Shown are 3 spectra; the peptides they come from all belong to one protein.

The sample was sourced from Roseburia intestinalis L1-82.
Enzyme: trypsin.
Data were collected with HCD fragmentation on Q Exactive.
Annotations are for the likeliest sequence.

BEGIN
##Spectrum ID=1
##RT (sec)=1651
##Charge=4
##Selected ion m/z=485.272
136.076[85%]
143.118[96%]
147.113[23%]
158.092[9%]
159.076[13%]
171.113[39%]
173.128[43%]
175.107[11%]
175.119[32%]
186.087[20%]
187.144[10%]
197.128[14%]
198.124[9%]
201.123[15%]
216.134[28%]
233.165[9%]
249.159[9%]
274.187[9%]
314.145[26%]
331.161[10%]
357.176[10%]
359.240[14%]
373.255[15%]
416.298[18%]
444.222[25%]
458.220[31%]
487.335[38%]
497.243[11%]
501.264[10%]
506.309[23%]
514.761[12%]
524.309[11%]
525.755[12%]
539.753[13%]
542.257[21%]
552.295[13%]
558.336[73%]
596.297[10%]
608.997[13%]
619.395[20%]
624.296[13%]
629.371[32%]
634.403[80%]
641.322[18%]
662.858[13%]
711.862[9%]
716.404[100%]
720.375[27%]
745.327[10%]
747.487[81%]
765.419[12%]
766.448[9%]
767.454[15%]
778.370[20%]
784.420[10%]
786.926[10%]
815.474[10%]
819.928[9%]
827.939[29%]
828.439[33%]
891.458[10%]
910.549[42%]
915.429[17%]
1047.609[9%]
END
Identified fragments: y1 147.113 | y3 416.298 | y4 487.335 | y5 634.403 | y6 747.487 | y7 910.549 | y8 1047.609 | y8^2 524.309 | y10^2 662.858 | y11^2 720.375 | y12^2 784.420 | y13^2 827.939 | y13^3 552.295 | y15^3 608.997 | b2 171.113 | b8 891.458 | b9^2 514.761 | b10^2 596.297 | y11-17^2 711.862 | a2 143.118 | int IS-28 173.128 | int SK-18 198.124 | int IS 201.123 | int SK 216.134 | int SKD 331.161 | imm(Y) 136.076 | y13^2+i 828.439
Match: LGISKDYNHYLFALRK (secure)
Likely interfering peptide: NAQIDVVSAGQVVR, charge 3, m/z 485.94; its peaks: y1 175.119 | b2 186.087 | y2 274.187 | b3 314.145 | y3 373.255 | b5 542.257 | y5 558.336 | y6 629.371 | b6 641.322 | y7 716.404 | y8 815.474

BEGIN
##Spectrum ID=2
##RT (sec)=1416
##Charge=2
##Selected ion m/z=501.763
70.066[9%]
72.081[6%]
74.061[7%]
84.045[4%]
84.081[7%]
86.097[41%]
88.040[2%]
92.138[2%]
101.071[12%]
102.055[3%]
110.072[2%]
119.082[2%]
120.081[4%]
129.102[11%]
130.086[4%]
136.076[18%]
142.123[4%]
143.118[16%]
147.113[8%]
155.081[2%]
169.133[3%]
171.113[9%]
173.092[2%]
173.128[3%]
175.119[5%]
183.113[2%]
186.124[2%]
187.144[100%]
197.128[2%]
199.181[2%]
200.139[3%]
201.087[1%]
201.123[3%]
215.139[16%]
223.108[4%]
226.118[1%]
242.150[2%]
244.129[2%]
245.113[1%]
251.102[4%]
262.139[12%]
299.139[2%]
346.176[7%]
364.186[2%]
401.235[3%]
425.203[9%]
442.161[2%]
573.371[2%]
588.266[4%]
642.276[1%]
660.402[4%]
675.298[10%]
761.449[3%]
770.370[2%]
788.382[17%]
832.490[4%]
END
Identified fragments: y1 147.113 | y2 262.139 | y3 425.203 | y4 588.266 | y5 675.298 | y6 788.382 | b2 215.139 | y1-18 129.102 | y1-17 130.086 | y2-18 244.129 | y2-17 245.113 | y6-18 770.370 | b2-18 197.128 | a1 74.061 | a2 187.144 | int LS-28 173.128 | int LS-18 183.113 | int LS 201.123 | int SY-28 223.108 | int SY 251.102 | int LSY-18 346.176 | int LSY 364.186 | int YYD 442.161 | imm(K-17) 84.081 | imm(L/I) 86.097 | imm(D) 88.040 | imm(Y) 136.076
Match: TILSYYDK (secure)

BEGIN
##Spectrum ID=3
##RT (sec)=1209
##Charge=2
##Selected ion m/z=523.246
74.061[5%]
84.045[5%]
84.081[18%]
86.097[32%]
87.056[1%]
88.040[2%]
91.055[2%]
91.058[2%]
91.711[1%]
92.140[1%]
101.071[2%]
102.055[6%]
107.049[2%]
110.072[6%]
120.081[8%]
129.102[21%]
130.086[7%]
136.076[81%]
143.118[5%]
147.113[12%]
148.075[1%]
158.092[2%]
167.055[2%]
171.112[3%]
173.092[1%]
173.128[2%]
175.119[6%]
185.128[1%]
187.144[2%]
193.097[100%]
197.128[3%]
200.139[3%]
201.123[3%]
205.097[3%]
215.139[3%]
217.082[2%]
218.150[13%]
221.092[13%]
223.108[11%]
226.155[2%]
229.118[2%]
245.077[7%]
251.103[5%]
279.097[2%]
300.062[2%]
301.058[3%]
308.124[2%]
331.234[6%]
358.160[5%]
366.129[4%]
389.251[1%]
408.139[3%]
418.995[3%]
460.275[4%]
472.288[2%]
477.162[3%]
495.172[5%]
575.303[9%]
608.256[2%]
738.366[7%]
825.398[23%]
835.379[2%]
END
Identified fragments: y1 147.113 | y2 218.150 | y3 331.234 | y4 460.275 | y5 575.303 | y6 738.366 | y7 825.398 | b2 221.092 | b3 308.124 | y1-18 129.102 | y1-17 130.086 | y2-18 200.139 | y2-17 201.123 | a2 193.097 | int LA 185.128 | int DE-28 217.082 | int YS-28 223.108 | int DE 245.077 | int YS 251.103 | int YD 279.097 | int DEL 358.160 | int SYD 366.129 | int YDE 408.139 | int SYDE 495.172 | imm(E-18) 84.045 | imm(K-17) 84.081 | imm(L/I) 86.097 | imm(D) 88.040 | imm(E) 102.055 | imm(Y) 136.076
Match: GYSYDELAK (secure)

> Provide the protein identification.
Methyltransferase domain protein (ubiE_1, C7GHK5).

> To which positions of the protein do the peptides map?
GYSYDELAK (30-38), TILSYYDK (39-46), LGISKDYNHYLFALRK (200-215).

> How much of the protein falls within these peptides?
That is 33 of 217 residues, so 15%.